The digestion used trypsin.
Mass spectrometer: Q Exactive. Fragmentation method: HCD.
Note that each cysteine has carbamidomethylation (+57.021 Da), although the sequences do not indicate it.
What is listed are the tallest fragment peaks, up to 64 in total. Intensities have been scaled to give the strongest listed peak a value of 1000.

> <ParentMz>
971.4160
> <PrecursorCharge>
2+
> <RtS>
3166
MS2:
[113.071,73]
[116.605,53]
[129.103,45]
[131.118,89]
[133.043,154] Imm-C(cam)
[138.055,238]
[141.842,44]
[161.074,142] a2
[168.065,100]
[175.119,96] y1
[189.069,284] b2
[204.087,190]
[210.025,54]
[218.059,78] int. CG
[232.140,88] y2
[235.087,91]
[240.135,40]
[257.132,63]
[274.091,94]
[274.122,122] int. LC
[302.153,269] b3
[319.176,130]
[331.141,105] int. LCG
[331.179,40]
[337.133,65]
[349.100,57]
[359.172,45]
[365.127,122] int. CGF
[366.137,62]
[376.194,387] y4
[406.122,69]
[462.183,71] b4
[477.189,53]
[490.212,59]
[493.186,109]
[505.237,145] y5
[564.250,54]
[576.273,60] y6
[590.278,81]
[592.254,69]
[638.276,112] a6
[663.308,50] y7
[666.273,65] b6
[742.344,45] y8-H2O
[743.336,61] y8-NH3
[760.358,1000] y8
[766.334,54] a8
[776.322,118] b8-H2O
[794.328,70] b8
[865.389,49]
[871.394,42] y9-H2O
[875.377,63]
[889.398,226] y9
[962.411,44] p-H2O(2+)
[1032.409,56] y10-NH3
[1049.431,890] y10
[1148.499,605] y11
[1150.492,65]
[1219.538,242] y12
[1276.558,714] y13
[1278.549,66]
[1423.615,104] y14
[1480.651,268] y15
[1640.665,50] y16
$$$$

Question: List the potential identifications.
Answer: GMLCGFGAVCEPSAEGSGR, almost certain, 99%

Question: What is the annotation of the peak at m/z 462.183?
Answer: m/z 462.183, ion b4, the first 4 residues (GMLC), charge 1+.